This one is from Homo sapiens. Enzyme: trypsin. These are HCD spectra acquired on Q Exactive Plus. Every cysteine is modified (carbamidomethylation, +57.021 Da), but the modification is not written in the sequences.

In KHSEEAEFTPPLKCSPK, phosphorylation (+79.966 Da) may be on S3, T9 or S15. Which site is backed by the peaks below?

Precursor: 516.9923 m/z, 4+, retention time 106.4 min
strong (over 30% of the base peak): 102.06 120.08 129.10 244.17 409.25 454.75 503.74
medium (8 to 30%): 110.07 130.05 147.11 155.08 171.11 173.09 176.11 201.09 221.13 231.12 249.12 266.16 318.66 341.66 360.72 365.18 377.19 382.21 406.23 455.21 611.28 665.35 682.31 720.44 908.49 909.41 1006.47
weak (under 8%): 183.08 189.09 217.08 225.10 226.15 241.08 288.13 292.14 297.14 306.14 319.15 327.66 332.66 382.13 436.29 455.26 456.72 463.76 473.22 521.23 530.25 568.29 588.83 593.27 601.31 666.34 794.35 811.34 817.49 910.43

The ions y8^2+ at 503.74, b9^2+ at 530.25 and y8 at 1006.47 fit S15 and not T9. Localization to S15 is in line with b6^2+ at 341.66, y8^2+ at 503.74 and b5 at 611.28; localization to S3 is not. KHSEEAEFTPPLKCS[Phospho]PK, with S15 as the site.

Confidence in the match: 99%
Fragment ions: imm F = 120.08 | y8^2+ = 503.74 | imm E = 102.06 | y2 = 244.17 | y1-18 = 129.10 | y8-98^2+ = 454.75 | imm H = 110.07 | int FT = 249.12 | int EA = 201.09 | b2 = 266.16 | int FT-28 = 221.13 | y8-98 = 908.49 | b5 = 611.28 | int EA-28 = 173.09 | b6^2+ = 341.66 | y7-98^2+ = 406.23 | b6 = 682.31 | y1 = 147.11 | y8 = 1006.47 | int HS = 225.10 | int PPLK = 436.29 | int SE-28 = 189.09 | int SE = 217.08 | b6-18^2+ = 332.66 | y2-18 = 226.15 | y4-98 = 473.22 | b5^2+ = 306.14 | int EA-18 = 183.08 | b5-18^2+ = 297.14 | b9-18^2+ = 521.23 | b5-18 = 593.27 | b9^2+ = 530.25 | y5-98 = 601.31